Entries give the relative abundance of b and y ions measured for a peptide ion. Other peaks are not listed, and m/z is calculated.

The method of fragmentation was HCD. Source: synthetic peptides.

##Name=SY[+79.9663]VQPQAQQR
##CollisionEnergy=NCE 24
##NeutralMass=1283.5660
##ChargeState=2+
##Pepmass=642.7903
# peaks
1110.462 [10] b9+; 982.403 [10] b8+; 954.512 [100] y8+; 855.443 [110] y7+; 854.344 [20] b7+; 783.307 [20] b6+; 727.385 [1000] y6+; 630.332 [20] y5+; 558.196 [400] b4+; 502.273 [60] y4+
477.759 [10] y8++; 431.236 [40] y3+; 430.137 [250] b3+; 428.225 [10] y7++; 364.196 [20] y6++; 331.069 [280] b2+; 303.178 [30] y2+; 175.119 [20] y1+
$$$$

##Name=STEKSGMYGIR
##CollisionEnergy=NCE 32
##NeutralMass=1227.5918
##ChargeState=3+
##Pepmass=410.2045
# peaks
911.477 [120] y8+; 783.382 [960] y7+; 721.319 [80] b7+; 696.350 [350] y6+; 639.328 [110] y5+; 590.278 [140] b6+; 571.287 [140] y10++; 527.747 [430] b10++; 520.763 [340] y9++; 508.288 [960] y4+
471.205 [80] b9++; 456.242 [230] y8++; 446.225 [40] b4+; 345.224 [1000] y3+; 288.203 [100] y2+; 254.648 [40] y4++; 189.087 [170] b2+; 175.119 [500] y1+
$$$$

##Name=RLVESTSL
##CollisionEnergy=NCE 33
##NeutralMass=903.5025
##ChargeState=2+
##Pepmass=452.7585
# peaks
773.415 [600] b7+; 686.383 [620] b6+; 585.336 [440] b5+; 498.303 [720] b4+; 369.261 [320] b3+; 320.182 [20] y3+; 270.192 [100] b2+; 249.655 [50] b4++; 219.134 [820] y2+; 132.102 [1000] y1+
$$$$

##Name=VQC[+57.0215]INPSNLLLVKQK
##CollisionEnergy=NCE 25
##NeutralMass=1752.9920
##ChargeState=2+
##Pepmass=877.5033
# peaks
1526.872 [210] y13+; 1366.842 [170] y12+; 1351.740 [80] b12+; 1253.758 [590] y11+; 1252.672 [50] b11+; 1139.715 [1000] y10+; 1026.504 [70] b9+; 827.969 [180] y14++; 763.940 [840] y13++; 728.503 [80] y6+
615.419 [150] y5+; 615.292 [300] b5+; 502.335 [180] y4+; 501.249 [250] b4+; 403.266 [390] y3+; 388.165 [740] b3+; 275.171 [130] y2+; 228.134 [310] b2+
$$$$

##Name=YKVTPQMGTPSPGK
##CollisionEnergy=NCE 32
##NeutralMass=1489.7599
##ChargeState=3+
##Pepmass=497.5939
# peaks
905.455 [50] b8+; 902.440 [10] y9+; 774.381 [350] y8+; 717.393 [300] b6+; 643.341 [520] y7+; 589.334 [50] b5+; 586.320 [130] y6+; 500.250 [90] y10++; 492.282 [340] b4+; 485.272 [720] y5+
453.231 [20] b8++; 424.720 [10] b7++; 391.234 [90] b3+; 388.219 [180] y4+; 359.200 [100] b6++; 301.187 [1000] y3+; 295.171 [70] b5++; 293.663 [10] y6++; 292.166 [150] b2+; 243.140 [180] y5++
204.134 [100] y2+; 147.113 [100] y1+
$$$$

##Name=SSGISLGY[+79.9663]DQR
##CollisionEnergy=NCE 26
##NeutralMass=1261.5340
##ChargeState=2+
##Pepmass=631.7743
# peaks
1088.477 [60] y9+; 1031.456 [30] y8+; 960.371 [10] b9+; 918.372 [1000] y7+; 831.340 [280] y6+; 718.256 [680] y5+; 661.234 [70] y4+; 588.258 [10] y10++; 545.293 [40] b6+; 544.742 [40] y9++
516.232 [30] y8++; 459.689 [70] y7++; 432.209 [70] b5+; 418.204 [20] y3+; 416.173 [20] y6++; 345.177 [140] b4+; 303.178 [130] y2+; 232.093 [170] b3+; 175.119 [20] y1+; 175.071 [30] b2+
$$$$

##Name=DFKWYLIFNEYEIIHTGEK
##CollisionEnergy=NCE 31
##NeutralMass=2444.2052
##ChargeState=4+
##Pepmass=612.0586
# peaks
1332.643 [40] y11+; 1218.600 [100] y10+; 1089.557 [340] y9+; 966.508 [270] b7+; 926.494 [370] y8+; 853.424 [920] b6+; 797.452 [420] y7+; 796.901 [160] y13++; 740.340 [1000] b5+; 684.367 [470] y6+
666.825 [480] y11++; 609.804 [230] y10++; 577.277 [80] b4+; 571.283 [490] y5+; 545.282 [270] y9++; 493.909 [60] y12+++; 483.758 [20] b7++; 463.751 [80] y8++; 434.225 [240] y4+; 427.216 [60] b6++
399.229 [70] y7++; 342.687 [40] y6++; 333.177 [120] y3+; 286.145 [30] y5++; 263.103 [40] b2+; 147.113 [170] y1+
$$$$

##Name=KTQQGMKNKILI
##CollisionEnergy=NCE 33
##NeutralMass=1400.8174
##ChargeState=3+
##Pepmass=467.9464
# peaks
1044.623 [86] y9+; 802.424 [200] b7+; 728.503 [229] y6+; 674.329 [200] b6+; 637.368 [314] y11++; 635.869 [314] b11++; 600.408 [143] y5+; 579.327 [743] b10++; 543.289 [143] b5+; 522.785 [971] b9++
458.737 [229] b8++; 364.755 [86] y6++; 358.208 [114] b3+; 245.186 [1000] y2+; 230.150 [86] b2+; 132.102 [858] y1+
$$$$